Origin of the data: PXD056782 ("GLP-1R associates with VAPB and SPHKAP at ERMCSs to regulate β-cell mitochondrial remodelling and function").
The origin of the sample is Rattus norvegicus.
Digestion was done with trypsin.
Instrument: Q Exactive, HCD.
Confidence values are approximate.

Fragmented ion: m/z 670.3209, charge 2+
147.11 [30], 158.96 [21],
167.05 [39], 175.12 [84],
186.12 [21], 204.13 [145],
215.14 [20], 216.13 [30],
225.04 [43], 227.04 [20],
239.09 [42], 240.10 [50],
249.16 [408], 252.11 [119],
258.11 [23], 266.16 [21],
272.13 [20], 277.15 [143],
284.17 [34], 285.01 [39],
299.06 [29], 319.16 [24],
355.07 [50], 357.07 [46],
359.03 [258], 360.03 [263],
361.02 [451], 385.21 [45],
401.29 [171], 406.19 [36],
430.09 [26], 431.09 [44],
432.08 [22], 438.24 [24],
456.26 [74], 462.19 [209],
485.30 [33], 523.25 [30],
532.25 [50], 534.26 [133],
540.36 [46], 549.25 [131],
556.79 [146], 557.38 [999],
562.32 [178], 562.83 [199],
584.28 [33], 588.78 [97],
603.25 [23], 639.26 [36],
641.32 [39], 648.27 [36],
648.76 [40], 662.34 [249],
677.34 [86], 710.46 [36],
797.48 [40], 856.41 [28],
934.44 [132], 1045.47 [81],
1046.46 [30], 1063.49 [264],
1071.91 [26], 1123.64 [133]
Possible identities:
1) YLEEQKTEN[Deamidated]GK (confidence 0.99)
Chemical formula: C57H90N14O23
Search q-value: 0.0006
Order not fixed by the main ion series: E4-Q5, T7-E8
Peak labels:
147.11  y1
186.12  y2-H2O
204.13  y2
249.16  a2
277.15  b2
319.16  y3
406.19  b3
523.25  y9-H2O++
532.25  y9++
549.25  y5
588.78  y10++
677.34  y6
934.44  y8
1045.47  y9-H2O
1046.46  y9-NH3
1063.49  y9